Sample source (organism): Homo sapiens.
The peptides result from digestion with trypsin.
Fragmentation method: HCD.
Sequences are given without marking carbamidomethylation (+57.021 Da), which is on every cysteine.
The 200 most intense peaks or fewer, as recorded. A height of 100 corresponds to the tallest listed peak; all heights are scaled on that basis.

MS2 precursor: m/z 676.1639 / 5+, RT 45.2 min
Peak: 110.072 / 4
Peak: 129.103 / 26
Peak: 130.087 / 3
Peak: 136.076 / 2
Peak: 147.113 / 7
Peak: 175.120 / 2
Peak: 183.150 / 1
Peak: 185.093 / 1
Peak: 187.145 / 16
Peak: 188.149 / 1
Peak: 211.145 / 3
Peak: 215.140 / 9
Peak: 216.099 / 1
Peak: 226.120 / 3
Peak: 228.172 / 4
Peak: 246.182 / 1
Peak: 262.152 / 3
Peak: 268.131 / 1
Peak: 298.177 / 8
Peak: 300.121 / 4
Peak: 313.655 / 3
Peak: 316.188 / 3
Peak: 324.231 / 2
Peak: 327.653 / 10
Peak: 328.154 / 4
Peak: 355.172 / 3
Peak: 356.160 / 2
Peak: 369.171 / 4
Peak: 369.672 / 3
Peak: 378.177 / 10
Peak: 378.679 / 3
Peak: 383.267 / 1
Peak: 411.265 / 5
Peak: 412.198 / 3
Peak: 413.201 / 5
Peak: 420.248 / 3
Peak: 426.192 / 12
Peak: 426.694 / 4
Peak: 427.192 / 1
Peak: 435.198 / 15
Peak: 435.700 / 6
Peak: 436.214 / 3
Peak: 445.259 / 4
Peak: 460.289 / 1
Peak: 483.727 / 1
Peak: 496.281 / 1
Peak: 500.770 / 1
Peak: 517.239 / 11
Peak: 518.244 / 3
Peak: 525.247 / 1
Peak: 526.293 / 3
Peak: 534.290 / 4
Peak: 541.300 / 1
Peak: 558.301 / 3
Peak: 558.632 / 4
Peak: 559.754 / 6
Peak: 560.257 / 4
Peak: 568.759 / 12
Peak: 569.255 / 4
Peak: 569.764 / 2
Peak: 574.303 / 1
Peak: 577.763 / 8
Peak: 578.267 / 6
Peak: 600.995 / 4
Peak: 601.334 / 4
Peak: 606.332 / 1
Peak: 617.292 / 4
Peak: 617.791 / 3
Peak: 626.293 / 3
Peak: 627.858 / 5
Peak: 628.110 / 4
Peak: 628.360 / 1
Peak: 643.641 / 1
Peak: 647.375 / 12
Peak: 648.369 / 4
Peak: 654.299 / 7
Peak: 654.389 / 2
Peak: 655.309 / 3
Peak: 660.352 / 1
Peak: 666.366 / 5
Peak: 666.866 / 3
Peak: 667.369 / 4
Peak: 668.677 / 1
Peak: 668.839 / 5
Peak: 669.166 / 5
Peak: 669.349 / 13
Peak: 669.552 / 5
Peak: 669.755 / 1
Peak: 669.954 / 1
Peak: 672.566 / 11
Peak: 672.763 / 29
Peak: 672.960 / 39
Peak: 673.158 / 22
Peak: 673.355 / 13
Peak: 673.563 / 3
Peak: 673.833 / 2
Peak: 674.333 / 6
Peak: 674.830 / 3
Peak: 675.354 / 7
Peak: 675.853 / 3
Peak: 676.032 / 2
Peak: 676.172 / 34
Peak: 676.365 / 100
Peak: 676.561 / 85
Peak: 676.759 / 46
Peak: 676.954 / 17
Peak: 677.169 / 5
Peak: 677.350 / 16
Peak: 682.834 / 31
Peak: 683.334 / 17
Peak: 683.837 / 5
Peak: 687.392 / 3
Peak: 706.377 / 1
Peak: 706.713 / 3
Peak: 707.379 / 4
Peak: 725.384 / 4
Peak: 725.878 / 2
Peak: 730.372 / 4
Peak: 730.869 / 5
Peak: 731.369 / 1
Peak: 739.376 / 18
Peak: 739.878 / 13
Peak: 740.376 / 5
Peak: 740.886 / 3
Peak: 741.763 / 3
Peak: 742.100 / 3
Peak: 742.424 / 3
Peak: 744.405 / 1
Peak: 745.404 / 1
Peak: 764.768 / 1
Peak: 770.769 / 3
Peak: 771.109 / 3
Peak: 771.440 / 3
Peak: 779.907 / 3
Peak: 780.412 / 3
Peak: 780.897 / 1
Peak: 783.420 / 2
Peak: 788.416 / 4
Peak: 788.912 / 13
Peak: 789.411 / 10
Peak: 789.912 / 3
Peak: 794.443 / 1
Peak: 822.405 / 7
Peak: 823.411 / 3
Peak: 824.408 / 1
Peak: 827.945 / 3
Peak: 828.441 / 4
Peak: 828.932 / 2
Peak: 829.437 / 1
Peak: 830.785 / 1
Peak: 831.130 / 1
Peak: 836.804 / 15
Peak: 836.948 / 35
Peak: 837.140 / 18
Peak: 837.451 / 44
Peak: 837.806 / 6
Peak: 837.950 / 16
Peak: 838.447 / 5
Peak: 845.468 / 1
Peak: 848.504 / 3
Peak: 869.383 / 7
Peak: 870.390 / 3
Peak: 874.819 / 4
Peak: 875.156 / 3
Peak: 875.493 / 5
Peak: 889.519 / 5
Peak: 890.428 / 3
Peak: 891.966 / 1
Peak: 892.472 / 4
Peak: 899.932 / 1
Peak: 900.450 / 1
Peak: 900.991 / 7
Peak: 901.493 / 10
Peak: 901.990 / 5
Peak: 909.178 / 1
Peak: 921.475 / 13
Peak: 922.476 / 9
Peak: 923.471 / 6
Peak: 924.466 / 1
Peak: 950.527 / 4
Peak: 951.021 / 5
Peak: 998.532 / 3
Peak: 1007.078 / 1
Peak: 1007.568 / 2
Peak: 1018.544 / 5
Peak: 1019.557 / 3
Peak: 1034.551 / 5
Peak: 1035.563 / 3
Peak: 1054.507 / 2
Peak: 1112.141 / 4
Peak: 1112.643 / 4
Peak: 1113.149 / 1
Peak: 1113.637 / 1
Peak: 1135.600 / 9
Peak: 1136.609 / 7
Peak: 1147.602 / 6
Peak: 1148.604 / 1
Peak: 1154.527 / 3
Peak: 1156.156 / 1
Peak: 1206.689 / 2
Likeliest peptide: RTGSDHTNPTSPLLVKPSDLLEENKINSSVK
Match confidence: high
Mods: none
Elemental formula: C144H242N42O51
Error: +5.8 ppm
Bond coverage: 23 of 30
Order not fixed by the main ion series: R1-D5, S18-D19, N24-K25
Fragment ions:
mz,ion
110.072,immonium H
129.103,y1-H2O
130.087,y1-NH3
147.113,y1
183.150,int PL-CO
185.093,int SP
211.145,int PL
216.099,int TN
228.172,y2-H2O
246.182,y2
298.177,int SPL
300.121,int PSD
316.188,y3-NH3
324.231,int PLL
327.653,b6^2
328.154,b6^2 13C
369.171,b7-H2O^2
369.672,b7-H2O^2 13C
378.177,b7^2
378.679,b7^2 13C
411.265,int SPLL
420.248,y4
426.192,b8-H2O^2
426.694,b8-H2O^2 13C
427.192,b8-H2O^2 13C2
435.198,b8^2
435.700,b8^2 13C
445.259,y8^2
483.727,b9^2
496.281,int PTSPL
500.770,y9-H2O^2
517.239,b5
518.244,b5 13C
525.247,b10-H2O^2
526.293,int PSDLL
534.290,y5
558.301,y15^3
558.632,y15^3 13C
568.759,b11-H2O^2
574.303,y10^2
577.763,b11^2
578.267,b11^2 13C
600.995,y16^3
601.334,y16^3 13C
617.292,b12-H2O^2
617.791,b12-H2O^2 13C
626.293,b12^2
647.375,y6
654.299,b6
668.677,b19^3
672.566,precursor-H2O^5
672.763,precursor-NH3^5
672.960,precursor-NH3^5 13C
673.158,precursor-NH3^5 13C2
673.355,precursor-NH3^5 13C3
673.833,b13-H2O^2
682.834,b13^2
683.334,b13^2 13C
683.837,b13^2 13C2
687.392,y12^2
706.377,b20^3
730.372,b14-H2O^2
730.869,b14-NH3^2
731.369,b14-NH3^2 13C
739.376,b14^2
739.878,b14^2 13C
740.376,b14^2 13C2
741.763,y20^3
742.100,y20^3 13C
770.769,y21^3
771.109,y21^3 13C
771.440,y21^3 13C2
779.907,b15-H2O^2
780.412,b15-H2O^2 13C
788.416,y14^2
788.912,b15^2
789.411,b15^2 13C
789.912,b15^2 13C2
827.945,y15-H2O^2
828.441,y15-NH3^2
836.804,y23^3
836.948,y15^2
837.140,y23^3 13C
837.451,y15^2 13C
837.950,y15^2 13C2
838.447,y15^2 13C3
869.383,b8
870.390,b8 13C
874.819,y24^3
875.156,y24^3 13C
875.493,y24^3 13C2
889.519,y8
892.472,b17-H2O^2
900.991,y16^2
901.493,b17^2
901.990,b17^2 13C
950.527,y17^2
951.021,y17^2 13C
1007.078,y18^2
1018.544,y9
1112.141,y20^2
1112.643,y20^2 13C
1113.149,y20^2 13C2
1147.602,y10
1148.604,y10 13C
1154.527,b11